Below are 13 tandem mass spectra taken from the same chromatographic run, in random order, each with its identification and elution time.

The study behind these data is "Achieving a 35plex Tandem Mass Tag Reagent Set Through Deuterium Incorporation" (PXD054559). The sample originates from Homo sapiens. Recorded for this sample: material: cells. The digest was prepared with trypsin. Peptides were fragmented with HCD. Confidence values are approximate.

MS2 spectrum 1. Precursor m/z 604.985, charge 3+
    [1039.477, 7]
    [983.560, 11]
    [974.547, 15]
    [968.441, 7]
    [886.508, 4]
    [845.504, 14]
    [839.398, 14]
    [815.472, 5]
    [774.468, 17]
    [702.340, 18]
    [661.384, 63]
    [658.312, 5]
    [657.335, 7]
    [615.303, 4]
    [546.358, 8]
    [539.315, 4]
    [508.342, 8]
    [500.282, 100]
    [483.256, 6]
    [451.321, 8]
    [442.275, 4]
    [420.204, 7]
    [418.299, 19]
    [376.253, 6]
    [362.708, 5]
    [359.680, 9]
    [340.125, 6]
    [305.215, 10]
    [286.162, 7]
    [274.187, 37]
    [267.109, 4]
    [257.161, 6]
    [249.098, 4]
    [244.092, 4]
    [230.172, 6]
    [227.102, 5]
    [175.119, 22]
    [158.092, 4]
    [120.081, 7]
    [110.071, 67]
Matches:
  (tmtpro)-LQDLAEHSDPEVR | 0.99
Peaks accounted for: 110.071 H immonium | 158.092 y1-NH3 | 175.119 y1 | 227.102 PE internal | 244.092 QD internal | 249.098 EH-H2O internal | 257.161 y2-NH3 | 267.109 EH internal | 274.187 y2 | 305.215 whole tag | 340.125 HSD internal | 418.299 b1 | 420.204 y7(2+) | 483.256 y4-NH3 | 500.282 y4 | 546.358 b2 | 615.303 y5 | 657.335 b9(2+) | 661.384 b3 | 702.340 y6 | 774.468 b4 | 839.398 y7 | 845.504 b5 | 968.441 y8 | 974.547 b6 | 1039.477 y9
Recorded at 35.0 min

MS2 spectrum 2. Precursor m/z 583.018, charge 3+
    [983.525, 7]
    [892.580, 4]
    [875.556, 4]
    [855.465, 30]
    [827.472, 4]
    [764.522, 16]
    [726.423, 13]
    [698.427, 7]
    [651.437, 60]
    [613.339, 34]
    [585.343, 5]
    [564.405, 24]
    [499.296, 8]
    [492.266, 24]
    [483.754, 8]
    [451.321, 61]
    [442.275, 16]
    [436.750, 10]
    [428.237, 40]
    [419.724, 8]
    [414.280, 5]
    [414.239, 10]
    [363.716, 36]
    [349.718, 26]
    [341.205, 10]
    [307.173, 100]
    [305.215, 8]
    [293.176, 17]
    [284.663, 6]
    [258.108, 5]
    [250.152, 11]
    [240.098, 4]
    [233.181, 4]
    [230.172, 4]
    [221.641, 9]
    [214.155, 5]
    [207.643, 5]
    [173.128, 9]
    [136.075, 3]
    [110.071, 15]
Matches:
  (tmtpro)-HGNLEQISIK(tmtpro) | 0.99
Peaks accounted for: 110.071 H immonium | 221.641 b1(2+) | 240.098 EQ-H2O internal | 250.152 b2(2+) | 258.108 EQ internal | 305.215 whole tag | 307.173 b3(2+) | 363.716 b4(2+) | 414.280 a1 | 419.724 b5-NH3(2+) | 428.237 b5(2+) | 442.275 b1 | 451.321 y1 | 483.754 b6-NH3(2+) | 492.266 b6(2+) | 499.296 b2 | 564.405 y2 | 585.343 a3 | 613.339 b3 | 651.437 y3 | 698.427 a4 | 726.423 b4 | 764.522 y4 | 827.472 a5 | 855.465 b5 | 875.556 y5-NH3 | 892.580 y5 | 983.525 b6
Recorded at 35.2 min

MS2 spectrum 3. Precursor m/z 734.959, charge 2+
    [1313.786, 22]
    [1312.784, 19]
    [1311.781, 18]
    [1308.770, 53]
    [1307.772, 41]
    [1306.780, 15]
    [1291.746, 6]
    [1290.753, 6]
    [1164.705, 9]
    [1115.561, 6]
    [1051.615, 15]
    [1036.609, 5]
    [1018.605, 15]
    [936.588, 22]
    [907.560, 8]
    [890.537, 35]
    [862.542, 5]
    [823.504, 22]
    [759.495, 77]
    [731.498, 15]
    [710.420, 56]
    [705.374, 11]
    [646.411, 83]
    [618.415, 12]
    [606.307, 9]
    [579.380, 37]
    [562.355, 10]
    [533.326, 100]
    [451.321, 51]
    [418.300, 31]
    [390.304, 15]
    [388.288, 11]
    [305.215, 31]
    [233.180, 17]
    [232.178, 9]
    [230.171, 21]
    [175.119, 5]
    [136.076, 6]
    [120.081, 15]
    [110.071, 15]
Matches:
  (tmtpro)-LDLLMQK(tmtpro) | 0.99
Peaks accounted for: 305.215 whole tag | 390.304 a1 | 418.300 b1 | 451.321 y1 | 533.326 b2 | 562.355 y2-NH3 | 579.380 y2 | 618.415 a3 | 646.411 b3 | 710.420 y3 | 731.498 a4 | 759.495 b4 | 823.504 y4 | 862.542 a5 | 890.537 b5 | 936.588 y5 | 1051.615 y6
Recorded at 75.4 min

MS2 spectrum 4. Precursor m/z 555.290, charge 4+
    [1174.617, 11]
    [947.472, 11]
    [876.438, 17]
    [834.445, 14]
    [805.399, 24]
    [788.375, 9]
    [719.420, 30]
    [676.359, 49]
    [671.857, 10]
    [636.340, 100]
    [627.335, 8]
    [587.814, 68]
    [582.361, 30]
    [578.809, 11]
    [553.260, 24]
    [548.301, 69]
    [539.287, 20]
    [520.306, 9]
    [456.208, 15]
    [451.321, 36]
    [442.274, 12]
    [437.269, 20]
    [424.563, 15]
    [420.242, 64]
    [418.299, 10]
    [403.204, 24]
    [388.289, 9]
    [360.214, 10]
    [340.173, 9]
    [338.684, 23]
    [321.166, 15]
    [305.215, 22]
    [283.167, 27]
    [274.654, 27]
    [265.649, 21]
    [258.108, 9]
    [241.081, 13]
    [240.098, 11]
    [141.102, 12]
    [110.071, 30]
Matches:
  (tmtpro)-DQQEAAPPGSVDHMK(tmtpro) | 0.99
Peaks accounted for: 110.071 H immonium | 240.098 QE-H2O internal | 258.108 QE internal | 283.167 y2-NH3(2+) | 305.215 whole tag | 360.214 y3(2+) | 420.242 b1 | 424.563 y9(3+) | 451.321 y1 | 456.208 PGSVD internal | 520.306 a2 | 539.287 y7(2+) | 548.301 b2 | 553.260 PPGSVD internal | 578.809 y8-H2O(2+) | 582.361 y2 | 587.814 y8(2+) | 627.335 y9-H2O(2+) | 636.340 y9(2+) | 671.857 y10(2+) | 676.359 b3 | 719.420 y3 | 788.375 b4-NH3 | 805.399 b4 | 834.445 y4 | 876.438 b5 | 947.472 b6 | 1174.617 y8
Recorded at 21.4 min

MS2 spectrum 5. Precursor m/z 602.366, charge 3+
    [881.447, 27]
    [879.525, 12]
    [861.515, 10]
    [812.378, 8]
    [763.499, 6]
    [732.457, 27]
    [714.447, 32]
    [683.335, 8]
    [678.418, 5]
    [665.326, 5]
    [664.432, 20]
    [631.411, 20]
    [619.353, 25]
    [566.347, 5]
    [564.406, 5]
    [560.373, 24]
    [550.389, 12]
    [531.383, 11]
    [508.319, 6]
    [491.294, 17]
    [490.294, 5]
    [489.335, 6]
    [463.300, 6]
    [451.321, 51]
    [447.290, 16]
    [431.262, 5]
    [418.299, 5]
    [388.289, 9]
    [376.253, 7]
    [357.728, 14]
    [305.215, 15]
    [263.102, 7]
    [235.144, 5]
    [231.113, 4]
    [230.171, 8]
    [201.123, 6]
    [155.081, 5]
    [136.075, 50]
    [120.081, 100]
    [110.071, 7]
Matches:
  (tmtpro)-AAIATFYVNVK(tmtpro) | 0.99
Peaks accounted for: 120.081 F immonium | 136.075 Y immonium | 305.215 whole tag | 376.253 b1 | 447.290 b2 | 451.321 y1 | 550.389 y2 | 560.373 b3 | 631.411 b4 | 664.432 y3 | 714.447 b5-H2O | 732.457 b5 | 763.499 y4 | 861.515 b6-H2O | 879.525 b6
Recorded at 74.6 min

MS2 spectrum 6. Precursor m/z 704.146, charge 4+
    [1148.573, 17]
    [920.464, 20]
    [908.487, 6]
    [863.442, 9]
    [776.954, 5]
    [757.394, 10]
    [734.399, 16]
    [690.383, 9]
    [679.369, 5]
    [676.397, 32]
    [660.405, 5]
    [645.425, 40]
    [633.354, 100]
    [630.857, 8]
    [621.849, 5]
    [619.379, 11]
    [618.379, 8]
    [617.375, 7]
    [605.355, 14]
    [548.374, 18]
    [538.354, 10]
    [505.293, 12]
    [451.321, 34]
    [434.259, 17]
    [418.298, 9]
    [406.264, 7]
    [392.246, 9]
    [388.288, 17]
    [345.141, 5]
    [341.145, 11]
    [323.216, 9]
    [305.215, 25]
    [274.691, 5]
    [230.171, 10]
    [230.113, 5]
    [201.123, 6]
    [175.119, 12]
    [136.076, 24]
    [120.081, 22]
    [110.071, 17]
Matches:
  (tmtpro)-SLGGDEGLDITQDMK(tmtpro)PPK(tmtpro) | 0.99
Peaks accounted for: 274.691 y2(2+) | 305.215 whole tag | 323.216 y3(2+) | 345.141 TQD internal | 392.246 b1 | 451.321 y1 | 548.374 y2 | 619.379 b4 | 645.425 y3 | 734.399 b5 | 776.954 y8(2+) | 863.442 b6 | 920.464 b7 | 1148.573 b9
Recorded at 65.0 min

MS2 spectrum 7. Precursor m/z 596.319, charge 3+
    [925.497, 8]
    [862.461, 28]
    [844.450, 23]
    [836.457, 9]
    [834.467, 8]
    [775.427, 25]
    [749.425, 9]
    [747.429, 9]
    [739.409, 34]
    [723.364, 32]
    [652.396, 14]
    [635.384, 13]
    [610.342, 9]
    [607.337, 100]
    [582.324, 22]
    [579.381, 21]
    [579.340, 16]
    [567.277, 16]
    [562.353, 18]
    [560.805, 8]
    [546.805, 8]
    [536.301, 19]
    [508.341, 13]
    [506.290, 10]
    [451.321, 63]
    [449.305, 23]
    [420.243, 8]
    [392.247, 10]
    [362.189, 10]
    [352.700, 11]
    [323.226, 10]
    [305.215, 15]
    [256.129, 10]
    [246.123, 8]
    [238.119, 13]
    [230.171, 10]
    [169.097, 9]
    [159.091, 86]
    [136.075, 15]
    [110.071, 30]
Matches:
  (tmtpro)-SSGAPASWC(cam)QK(tmtpro) | 0.99
Peaks accounted for: 159.091 W immonium | 169.097 AP internal | 238.119 PAS-H2O internal | 256.129 PAS internal | 305.215 whole tag | 392.247 b1 | 451.321 y1 | 536.301 b3 | 562.353 y2-NH3 | 579.340 a4 | 579.381 y2 | 607.337 b4 | 739.409 y3 | 747.429 a6 | 775.427 b6 | 834.467 a7 | 844.450 b7-H2O | 862.461 b7 | 925.497 y4
Recorded at 27.1 min

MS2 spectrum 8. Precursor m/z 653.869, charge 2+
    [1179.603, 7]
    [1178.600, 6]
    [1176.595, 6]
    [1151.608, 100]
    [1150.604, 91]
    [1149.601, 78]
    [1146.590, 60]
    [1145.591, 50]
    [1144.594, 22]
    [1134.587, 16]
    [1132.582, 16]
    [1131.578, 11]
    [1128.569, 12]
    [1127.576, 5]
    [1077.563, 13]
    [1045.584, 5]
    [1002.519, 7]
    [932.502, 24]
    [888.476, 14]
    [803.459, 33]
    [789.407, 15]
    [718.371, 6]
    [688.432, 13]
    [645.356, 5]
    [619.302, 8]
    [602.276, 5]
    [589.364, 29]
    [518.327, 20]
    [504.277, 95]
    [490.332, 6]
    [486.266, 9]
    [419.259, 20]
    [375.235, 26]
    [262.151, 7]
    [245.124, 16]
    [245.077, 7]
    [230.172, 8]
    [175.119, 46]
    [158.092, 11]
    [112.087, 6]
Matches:
  (tmtpro)-NVAVDELSR | 0.99
Peaks accounted for: 112.087 R-NH3 immonium | 158.092 y1-NH3 | 175.119 y1 | 245.077 DE internal | 245.124 y2-NH3 | 262.151 y2 | 375.235 y3 | 419.259 b1 | 486.266 y4-H2O | 490.332 a2 | 504.277 y4 | 518.327 b2 | 589.364 b3 | 602.276 y5-NH3 | 619.302 y5 | 645.356 precursor-NH3(2+) | 688.432 b4 | 718.371 y6 | 789.407 y7 | 803.459 b5 | 888.476 y8 | 932.502 b6 | 1045.584 b7
Recorded at 27.4 min

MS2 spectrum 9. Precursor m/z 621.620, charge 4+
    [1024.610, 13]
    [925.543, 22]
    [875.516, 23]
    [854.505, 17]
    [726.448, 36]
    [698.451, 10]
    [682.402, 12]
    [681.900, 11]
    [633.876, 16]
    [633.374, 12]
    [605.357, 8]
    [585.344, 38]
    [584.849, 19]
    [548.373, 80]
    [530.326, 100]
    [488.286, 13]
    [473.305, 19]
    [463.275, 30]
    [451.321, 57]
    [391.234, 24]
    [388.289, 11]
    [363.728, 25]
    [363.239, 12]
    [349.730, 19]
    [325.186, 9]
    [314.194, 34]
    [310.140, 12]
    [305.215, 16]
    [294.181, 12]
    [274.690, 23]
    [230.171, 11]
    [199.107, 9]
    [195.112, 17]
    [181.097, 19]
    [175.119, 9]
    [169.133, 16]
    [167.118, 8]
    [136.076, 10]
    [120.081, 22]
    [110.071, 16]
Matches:
  (tmtpro)-PAGPVQAVPPPPPVPTEPK(tmtpro) | 0.99
Peaks accounted for: 167.118 PP-CO internal | 181.097 PT-H2O internal | 195.112 PP internal | 199.107 PT internal | 274.690 y2(2+) | 294.181 VPP internal | 305.215 whole tag | 325.186 PVQ internal | 391.234 VPPP internal | 451.321 y1 | 473.305 b2 | 488.286 PPPPV internal | 530.326 b3 | 548.373 y2 | 584.849 y8(2+) | 585.344 PPPPPV internal | 633.374 y9(2+) | 633.876 y9(2+) 13C | 681.900 y10(2+) | 682.402 y10(2+) 13C | 698.451 a5 | 726.448 b5 | 854.505 b6 | 875.516 y5 | 925.543 b7 | 1024.610 b8
Recorded at 60.8 min

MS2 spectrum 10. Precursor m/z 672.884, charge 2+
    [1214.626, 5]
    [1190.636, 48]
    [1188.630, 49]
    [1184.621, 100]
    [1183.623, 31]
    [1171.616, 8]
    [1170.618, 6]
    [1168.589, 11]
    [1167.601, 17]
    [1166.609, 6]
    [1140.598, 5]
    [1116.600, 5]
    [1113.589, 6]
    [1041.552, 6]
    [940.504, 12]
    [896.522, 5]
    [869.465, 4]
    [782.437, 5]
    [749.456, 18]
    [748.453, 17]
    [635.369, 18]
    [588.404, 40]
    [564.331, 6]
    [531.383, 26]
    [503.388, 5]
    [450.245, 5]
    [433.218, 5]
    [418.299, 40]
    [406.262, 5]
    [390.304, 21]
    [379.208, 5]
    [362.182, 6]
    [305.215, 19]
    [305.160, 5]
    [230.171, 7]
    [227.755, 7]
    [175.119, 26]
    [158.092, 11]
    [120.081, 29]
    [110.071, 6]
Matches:
  (tmtpro)-TASALFAGFR | 0.99
Peaks accounted for: 120.081 F immonium | 158.092 y1-NH3 | 175.119 y1 | 305.160 y2-NH3 | 305.215 whole tag | 362.182 y3-NH3 | 379.208 y3 | 406.262 b1 | 433.218 y4-NH3 | 450.245 y4 | 564.331 b3 | 635.369 b4 | 748.453 b5
Recorded at 62.8 min

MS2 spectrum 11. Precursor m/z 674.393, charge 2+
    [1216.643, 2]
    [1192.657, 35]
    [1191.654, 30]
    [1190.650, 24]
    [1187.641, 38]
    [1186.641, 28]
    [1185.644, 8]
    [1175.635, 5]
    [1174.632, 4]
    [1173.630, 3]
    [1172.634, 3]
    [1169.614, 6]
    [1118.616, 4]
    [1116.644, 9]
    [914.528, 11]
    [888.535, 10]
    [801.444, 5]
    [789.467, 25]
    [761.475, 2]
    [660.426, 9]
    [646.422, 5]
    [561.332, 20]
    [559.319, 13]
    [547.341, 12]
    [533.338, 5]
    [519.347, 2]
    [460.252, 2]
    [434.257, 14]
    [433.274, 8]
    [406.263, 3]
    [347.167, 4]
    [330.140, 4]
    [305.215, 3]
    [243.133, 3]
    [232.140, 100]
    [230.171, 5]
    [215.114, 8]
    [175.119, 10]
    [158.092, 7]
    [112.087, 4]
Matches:
  (tmtpro)-EILEVLDGR | 0.99
Peaks accounted for: 112.087 R-NH3 immonium | 158.092 y1-NH3 | 175.119 y1 | 215.114 y2-NH3 | 232.140 y2 | 243.133 LE internal | 305.215 whole tag | 330.140 y3-NH3 | 347.167 y3 | 406.263 a1 | 434.257 b1 | 460.252 y4 | 519.347 a2 | 547.341 b2 | 559.319 y5 | 660.426 b3 | 761.475 a4 | 789.467 b4 | 801.444 y7 | 888.535 b5 | 914.528 y8 | 1116.644 b7
Recorded at 72.3 min

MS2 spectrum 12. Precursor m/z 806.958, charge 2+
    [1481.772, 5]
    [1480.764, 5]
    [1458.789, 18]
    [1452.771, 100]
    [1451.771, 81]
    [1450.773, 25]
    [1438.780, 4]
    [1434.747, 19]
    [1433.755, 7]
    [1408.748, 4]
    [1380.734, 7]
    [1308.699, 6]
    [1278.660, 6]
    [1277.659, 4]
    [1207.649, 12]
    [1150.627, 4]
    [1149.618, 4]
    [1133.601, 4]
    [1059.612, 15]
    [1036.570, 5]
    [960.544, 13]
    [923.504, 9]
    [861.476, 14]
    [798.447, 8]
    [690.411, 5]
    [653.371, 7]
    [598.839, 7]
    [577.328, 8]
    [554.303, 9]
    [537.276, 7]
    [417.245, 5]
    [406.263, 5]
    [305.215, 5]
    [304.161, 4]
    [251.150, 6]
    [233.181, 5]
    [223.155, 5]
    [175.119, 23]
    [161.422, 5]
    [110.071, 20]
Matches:
  (tmtpro)-TGNLGNVVHIER | 0.99
Peaks accounted for: 110.071 H immonium | 175.119 y1 | 304.161 y2 | 305.215 whole tag | 406.263 b1 | 417.245 y3 | 537.276 y4-NH3 | 554.303 y4 | 577.328 b3 | 598.839 b9(2+) | 653.371 y5 | 690.411 b4 | 798.447 precursor-NH3(2+) | 861.476 b6 | 923.504 y8 | 960.544 b7 | 1059.612 b8 | 1133.601 y10-NH3 | 1150.627 y10 | 1207.649 y11
Recorded at 33.5 min

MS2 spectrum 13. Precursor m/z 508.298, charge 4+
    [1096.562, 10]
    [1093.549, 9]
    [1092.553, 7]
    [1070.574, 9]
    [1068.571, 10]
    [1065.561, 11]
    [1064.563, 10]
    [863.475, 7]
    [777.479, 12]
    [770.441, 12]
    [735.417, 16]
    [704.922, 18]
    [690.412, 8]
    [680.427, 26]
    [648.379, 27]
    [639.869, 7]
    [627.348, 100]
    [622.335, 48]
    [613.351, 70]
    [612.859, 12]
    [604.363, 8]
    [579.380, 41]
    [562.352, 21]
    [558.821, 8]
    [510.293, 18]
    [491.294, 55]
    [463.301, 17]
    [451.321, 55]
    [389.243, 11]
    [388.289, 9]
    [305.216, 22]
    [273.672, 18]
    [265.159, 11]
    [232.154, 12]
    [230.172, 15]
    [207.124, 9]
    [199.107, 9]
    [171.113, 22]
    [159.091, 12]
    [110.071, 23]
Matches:
  (tmtpro)-WMLAGRPHPTQK(tmtpro) | 0.99
Peaks accounted for: 110.071 H immonium | 159.091 W immonium | 171.113 PT-CO internal | 199.107 PT internal | 305.216 whole tag | 389.243 y4(2+) | 451.321 y1 | 463.301 a1 | 491.294 b1 | 510.293 b6(2+) | 558.821 b7(2+) | 562.352 y2-NH3 | 579.380 y2 | 612.859 y8(2+) | 622.335 b2 | 627.348 b8(2+) | 639.869 y9-NH3(2+) | 648.379 y9(2+) | 680.427 y3 | 704.922 y10(2+) | 735.417 b3 | 770.441 y11(2+) | 777.479 y4 | 863.475 b5
Recorded at 32.4 min